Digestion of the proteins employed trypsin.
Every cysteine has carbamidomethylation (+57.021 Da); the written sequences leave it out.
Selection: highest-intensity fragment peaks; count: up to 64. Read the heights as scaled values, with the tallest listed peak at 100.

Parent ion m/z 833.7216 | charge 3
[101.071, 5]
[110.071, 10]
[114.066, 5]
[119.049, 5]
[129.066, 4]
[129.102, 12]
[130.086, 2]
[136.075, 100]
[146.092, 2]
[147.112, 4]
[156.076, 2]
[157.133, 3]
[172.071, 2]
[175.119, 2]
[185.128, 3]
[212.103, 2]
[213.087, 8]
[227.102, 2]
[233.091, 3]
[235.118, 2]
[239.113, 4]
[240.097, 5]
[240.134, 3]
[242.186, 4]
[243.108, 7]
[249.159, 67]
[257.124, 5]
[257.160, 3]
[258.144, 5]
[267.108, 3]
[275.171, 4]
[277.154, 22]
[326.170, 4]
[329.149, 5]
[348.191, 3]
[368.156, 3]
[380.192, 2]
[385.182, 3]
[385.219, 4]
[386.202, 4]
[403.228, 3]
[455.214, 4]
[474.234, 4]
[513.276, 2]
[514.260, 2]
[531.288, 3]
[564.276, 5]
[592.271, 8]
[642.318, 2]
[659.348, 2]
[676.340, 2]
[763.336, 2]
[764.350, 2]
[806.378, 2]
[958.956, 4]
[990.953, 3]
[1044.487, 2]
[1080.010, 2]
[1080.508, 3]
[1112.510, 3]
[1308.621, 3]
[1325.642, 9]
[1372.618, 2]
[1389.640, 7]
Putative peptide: YLAGNPDIEHPETM[+15.9949]QQQQQQK (90%)
Chemical formula: C105H163N31O38S; Cleavages seen: 9 of 20; Order not shown by the fragments: Y1-L2, G4-N5, P6-H10, P11-Q16
Peaks accounted for:
147.112  y1
275.171  y2
403.228  y3
531.288  y4
659.348  y5
1389.640  y11
990.953  y16^2
277.154  b2
348.191  b3
129.102  y1-H2O
130.086  y1-NH3
257.160  y2-H2O
258.144  y2-NH3
385.219  y3-H2O
386.202  y3-NH3
513.276  y4-H2O
514.260  y4-NH3
642.318  y5-NH3
1325.642  y11-CH4SO
1372.618  y11-NH3
958.956  y16-CH4SO^2
249.159  a2
129.066  int(AG)
157.133  int(LA-CO)
172.071  int(GN)
185.128  int(LA)
212.103  int(NP)
213.087  int(PD)
227.102  int(PE)
235.118  int(HP)
239.113  int(EH-CO)
243.108  int(AGN)
257.124  int(QQ)
267.108  int(EH)
326.170  int(PDI)
380.192  int(IEH)
385.182  int(QQQ)
455.214  int(PDIE)
592.271  int(PDIEH)
101.071  immonium Q
110.071  immonium H
136.075  immonium Y